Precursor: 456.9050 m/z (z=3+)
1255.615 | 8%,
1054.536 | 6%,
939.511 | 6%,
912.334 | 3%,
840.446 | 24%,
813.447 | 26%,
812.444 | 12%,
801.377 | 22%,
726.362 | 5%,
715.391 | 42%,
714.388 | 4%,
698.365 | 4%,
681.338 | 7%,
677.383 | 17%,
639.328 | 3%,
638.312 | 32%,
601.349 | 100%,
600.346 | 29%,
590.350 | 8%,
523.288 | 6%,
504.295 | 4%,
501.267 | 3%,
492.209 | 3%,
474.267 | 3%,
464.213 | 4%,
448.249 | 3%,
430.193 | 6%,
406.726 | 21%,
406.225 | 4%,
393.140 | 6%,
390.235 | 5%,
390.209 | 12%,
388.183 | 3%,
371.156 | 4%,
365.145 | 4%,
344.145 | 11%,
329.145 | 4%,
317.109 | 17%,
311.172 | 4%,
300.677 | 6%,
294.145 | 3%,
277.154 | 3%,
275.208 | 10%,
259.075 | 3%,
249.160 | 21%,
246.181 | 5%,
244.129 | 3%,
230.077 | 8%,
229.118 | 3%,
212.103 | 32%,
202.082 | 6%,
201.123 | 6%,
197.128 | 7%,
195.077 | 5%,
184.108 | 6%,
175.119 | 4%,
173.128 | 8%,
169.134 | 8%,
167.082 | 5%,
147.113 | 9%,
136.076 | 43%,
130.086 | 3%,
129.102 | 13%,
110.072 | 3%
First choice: LSNDVYSSIDKK
P(correct): 99%
Mods: none
Monoisotopic mass: 1367.6933 Da
Matched intensity: 28%
Bond coverage: 10 of 11
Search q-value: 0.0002
Protein: CRISPR-associated nuclease/helicase Cas3 (cas3, A0A2K5ATK8)
Location: 274-285
Neutral mass: 1367.693 Da
Assignments: {"y1-H2O": 129.102, "y1-NH3": 130.086, "Y immonium": 136.076, "y1": 147.113, "a2": 173.128, "b2": 201.123, "y2": 275.208, "internal-SND": 317.109, "internal-NDV": 329.145, "y3": 390.235, "b4": 430.193, "internal-NDVY": 492.209, "y5": 590.350, "y6": 677.383, "y7": 840.446, "y8": 939.511, "y9": 1054.536, "y11": 1255.615}

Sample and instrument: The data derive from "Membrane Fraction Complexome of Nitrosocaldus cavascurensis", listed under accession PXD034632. Source organism: Candidatus Nitrosocaldus cavascurensis. Sample details: material: cell membrane fraction; medium: freshwater medium with 1 mM ammonium chloride and 1 mM pyruvate; setting: bioreactor batch culture at 68 °C, pH 7.0; extract: n-dodecyl-beta-D-maltoside solubilized membrane proteins, blue-native PAGE gel bands. The protein sample was treated with trypsin for digestion. The spectra were recorded on Q Exactive HF. Charge deconvolution was applied to those fragments whose charge was readable.